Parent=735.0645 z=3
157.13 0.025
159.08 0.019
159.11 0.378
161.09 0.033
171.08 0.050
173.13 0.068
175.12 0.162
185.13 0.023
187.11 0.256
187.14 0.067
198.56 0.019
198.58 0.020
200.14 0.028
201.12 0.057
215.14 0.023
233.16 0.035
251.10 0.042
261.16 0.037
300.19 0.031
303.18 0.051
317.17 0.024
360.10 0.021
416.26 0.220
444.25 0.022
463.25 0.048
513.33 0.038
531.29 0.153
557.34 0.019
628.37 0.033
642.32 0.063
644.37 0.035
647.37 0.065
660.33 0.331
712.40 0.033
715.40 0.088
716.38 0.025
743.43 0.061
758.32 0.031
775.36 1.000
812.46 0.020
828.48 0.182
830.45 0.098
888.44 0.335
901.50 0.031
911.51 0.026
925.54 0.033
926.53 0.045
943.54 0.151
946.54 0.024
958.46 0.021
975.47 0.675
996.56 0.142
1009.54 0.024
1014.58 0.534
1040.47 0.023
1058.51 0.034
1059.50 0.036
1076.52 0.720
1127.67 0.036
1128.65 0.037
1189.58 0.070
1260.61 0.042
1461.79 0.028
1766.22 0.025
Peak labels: 175.12 y1 +R; 303.18 y2 +Q; 416.26 y3 +L; 531.29 y4 +D; 660.33 y5 +E; 775.36 y6 +D; 888.44 y7 +L; 975.47 y8 +S; 1076.52 y9 +T; 187.11 b2 +SV; 300.19 b3 +L; 743.43 b7; 830.45 b8 +S; 943.54 b9 +L; 1014.58 b10 +A; 1127.67 b11 +I; 642.32 y5-H2O; 958.46 y8-NH3; 1058.51 y9-H2O; 1059.50 y9-NH3; 812.46 b8-H2O; 925.54 b9-H2O; 926.53 b9-NH3; 159.11 a2; 173.13 internal LS-CO; 185.13 internal LA; 187.14 internal IT-CO; 201.12 internal LS; 215.14 internal IT; 360.10 internal DED; 444.25 internal LSDK
Assignment: SVLSDKLSLAITSLDEDLQR
Certainty: almost certain, 99%
Modifications: none; Matched intensity: 80%; Source protein: NAD-specific glutamate dehydrogenase (SMACR_01896, A0A8S8ZTD9); Protein positions: 994-1013; Taxon: Sordaria macrospora

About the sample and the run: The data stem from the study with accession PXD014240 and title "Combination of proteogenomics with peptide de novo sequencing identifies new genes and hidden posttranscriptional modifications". The sample is from Sordaria macrospora. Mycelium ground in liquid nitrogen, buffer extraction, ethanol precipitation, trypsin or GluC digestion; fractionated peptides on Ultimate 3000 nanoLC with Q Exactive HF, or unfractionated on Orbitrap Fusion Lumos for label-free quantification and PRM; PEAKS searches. Conditions of this sample: strain: R19027 (wild type); genotype: wild type; genome: PRJNA391581; material: mycelium; time: 7 days; medium: BMM liquid medium; method: trypsin digestion, pH 8. Digest: trypsin.